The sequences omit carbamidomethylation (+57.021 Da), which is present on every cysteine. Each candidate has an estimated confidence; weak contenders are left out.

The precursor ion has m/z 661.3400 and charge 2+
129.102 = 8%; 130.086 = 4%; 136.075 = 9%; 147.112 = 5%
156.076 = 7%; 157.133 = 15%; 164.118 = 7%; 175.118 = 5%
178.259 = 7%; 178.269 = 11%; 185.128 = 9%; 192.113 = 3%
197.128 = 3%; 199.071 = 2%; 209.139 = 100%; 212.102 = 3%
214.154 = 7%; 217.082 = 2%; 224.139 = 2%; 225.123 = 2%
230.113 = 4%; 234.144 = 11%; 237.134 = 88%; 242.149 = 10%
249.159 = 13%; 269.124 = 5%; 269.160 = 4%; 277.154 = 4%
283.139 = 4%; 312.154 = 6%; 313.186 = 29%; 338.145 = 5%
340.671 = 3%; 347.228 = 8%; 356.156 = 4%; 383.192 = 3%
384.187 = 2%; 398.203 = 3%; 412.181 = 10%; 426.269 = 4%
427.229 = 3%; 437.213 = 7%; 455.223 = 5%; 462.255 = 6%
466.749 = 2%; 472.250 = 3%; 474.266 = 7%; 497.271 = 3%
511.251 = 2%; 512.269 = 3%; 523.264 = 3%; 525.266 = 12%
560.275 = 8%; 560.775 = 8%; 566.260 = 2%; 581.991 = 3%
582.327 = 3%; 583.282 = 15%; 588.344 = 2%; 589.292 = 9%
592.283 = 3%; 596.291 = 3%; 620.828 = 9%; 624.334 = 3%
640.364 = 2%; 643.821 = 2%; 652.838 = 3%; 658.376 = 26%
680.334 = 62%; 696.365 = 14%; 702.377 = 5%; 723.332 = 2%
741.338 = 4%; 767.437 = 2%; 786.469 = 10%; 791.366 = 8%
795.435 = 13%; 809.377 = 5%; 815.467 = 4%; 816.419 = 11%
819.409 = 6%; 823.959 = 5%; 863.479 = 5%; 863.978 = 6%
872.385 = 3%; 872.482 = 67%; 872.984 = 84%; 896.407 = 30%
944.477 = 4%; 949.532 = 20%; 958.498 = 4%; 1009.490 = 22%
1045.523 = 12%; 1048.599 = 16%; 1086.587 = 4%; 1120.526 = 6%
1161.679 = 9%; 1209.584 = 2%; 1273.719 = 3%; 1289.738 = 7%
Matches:
  ALQLSEPGQEIH, 0.98
Molecular formula: C57H92N16O20; Share of listed intensity explained: 26%; From protein: Transmembrane protein 126A (TMEM126A, A0A096N341); Protein positions: 184-195; Precursor neutral mass: 1320.665 Da
Identified fragments: 156.076 = y1, 157.133 = a2, 185.128 = b2, 269.160 = y2, 283.139 = int. PGQ, 313.186 = b3, 340.671 = y6 2+, 398.203 = y3, 412.181 = int. EPGQ, 426.269 = b4, 525.266 = int. PGQEI, 560.275 = y10-H2O 2+, 560.775 = y10-H2O 2+ iso1, 566.260 = y5-NH3, 583.282 = y5, 624.334 = b6-H2O, 680.334 = y6, 791.366 = y7-H2O, 809.377 = y7, 896.407 = y8, 1009.490 = y9, 1120.526 = y10-NH3
Likely also present: HVPGGGSVQIVYKPVDLSK, charge 3, m/z 660.70; its peaks: 147.112 = y1, 234.144 = y2, 237.134 = b2, 347.228 = y3, 462.255 = y4, 592.283 = b7, 658.376 = y6, 786.469 = y7, 819.409 = b9, 949.532 = y8, 1048.599 = y9, 1161.679 = y10, 1289.738 = y11

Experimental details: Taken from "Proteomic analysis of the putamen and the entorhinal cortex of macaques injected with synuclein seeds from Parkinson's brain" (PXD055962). Conditions of this sample: organism: Papio (baboon). Protease: trypsin. Acquired on Orbitrap Fusion Lumos with HCD.